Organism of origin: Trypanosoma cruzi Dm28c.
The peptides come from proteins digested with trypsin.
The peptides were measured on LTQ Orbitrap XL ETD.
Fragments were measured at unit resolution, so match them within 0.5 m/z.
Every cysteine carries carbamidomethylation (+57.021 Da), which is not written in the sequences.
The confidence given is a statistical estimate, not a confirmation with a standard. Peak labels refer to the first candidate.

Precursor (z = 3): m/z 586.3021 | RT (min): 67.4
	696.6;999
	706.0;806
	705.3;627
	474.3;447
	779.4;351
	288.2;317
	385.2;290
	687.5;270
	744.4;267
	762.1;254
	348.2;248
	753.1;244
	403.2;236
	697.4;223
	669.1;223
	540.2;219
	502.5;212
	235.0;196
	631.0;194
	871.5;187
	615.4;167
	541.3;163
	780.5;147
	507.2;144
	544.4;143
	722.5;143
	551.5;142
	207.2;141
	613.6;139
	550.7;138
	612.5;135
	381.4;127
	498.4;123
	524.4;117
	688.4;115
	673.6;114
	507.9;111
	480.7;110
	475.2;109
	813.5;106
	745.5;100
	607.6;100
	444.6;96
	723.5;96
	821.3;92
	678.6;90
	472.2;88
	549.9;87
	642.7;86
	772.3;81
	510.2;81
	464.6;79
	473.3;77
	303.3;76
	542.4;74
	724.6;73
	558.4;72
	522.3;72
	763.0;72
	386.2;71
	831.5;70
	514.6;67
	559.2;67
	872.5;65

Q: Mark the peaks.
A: 288.2 [y2 +LR], 403.2 [y3 +D], 474.3 [y4 +A], 722.5 [y6 +FT], 779.4 [y7 +G], 507.2 [y9++ +SF], 607.6 [y11++ +AE], 705.3 [y13++ +PV], 762.1 [y14++ +L], 235.0 [b2 +AY], 348.2 [b3 +L], 615.4 [b6 +PVA], 744.4 [b7 +E], 831.5 [b8 +S], 385.2 [y3-H2O], 558.4 [y5-NH3], 696.6 [y13-H2O++], 207.2 [a2], 475.2 [y4 isotope], 745.5 [b7 isotope], 780.5 [y7 isotope]

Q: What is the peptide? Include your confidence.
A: AYLPVAESFGFTADLR
Chance of being right: 0.99

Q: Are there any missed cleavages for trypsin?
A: None present.